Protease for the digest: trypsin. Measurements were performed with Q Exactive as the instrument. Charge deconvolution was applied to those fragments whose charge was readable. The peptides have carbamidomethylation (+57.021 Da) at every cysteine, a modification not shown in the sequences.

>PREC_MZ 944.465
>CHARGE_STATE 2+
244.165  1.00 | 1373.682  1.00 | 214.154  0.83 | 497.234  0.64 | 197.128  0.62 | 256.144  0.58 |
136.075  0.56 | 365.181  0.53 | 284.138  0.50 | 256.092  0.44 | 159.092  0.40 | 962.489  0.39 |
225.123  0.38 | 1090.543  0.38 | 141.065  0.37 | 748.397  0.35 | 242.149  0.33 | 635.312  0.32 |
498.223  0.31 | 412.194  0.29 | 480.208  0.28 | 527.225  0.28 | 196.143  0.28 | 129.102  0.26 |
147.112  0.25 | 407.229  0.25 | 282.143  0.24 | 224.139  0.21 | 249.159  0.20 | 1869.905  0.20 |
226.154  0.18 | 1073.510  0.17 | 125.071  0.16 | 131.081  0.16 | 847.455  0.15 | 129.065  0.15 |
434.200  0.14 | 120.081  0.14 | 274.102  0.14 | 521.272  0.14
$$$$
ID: QLGTDPWQDVLNNYPK
Certainty: firm, 99%
Modified residues: none
Formula: C85H126N22O27
Share of listed intensity explained: 77%
Bond coverage: 11 of 15
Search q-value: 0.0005
Order not fixed by the main ion series: Q1-L2, G3-D5, P6-W7
Peak labels: 129.102 [y(1)-H2O]; 136.075 [immonium Y]; 147.112 [y(1)]; 159.092 [immonium W]; 214.154 [a(2)]; 224.139 [b(2)-H2O]; 225.123 [b(2)-NH3]; 226.154 [y(2)-H2O]; 242.149 [b(2)]; 244.165 [y(2)]; 256.092 [internal-GTD-H2O]; 256.144 [internal-PW-CO]; 274.102 [internal-GTD]; 282.143 [b(3)-NH3]; 284.138 [internal-PW]; 407.229 [y(3)]; 412.194 [internal-PWQ]; 497.234 [b(5)-H2O]; 498.223 [b(5)-NH3]; 521.272 [y(4)]; 527.225 [internal-DPWQ]; 635.312 [y(5)]; 748.397 [y(6)]; 847.455 [y(7)]; 962.489 [y(8)]; 1073.510 [y(9)-NH3]; 1090.543 [y(9)]; 1373.682 [y(11)]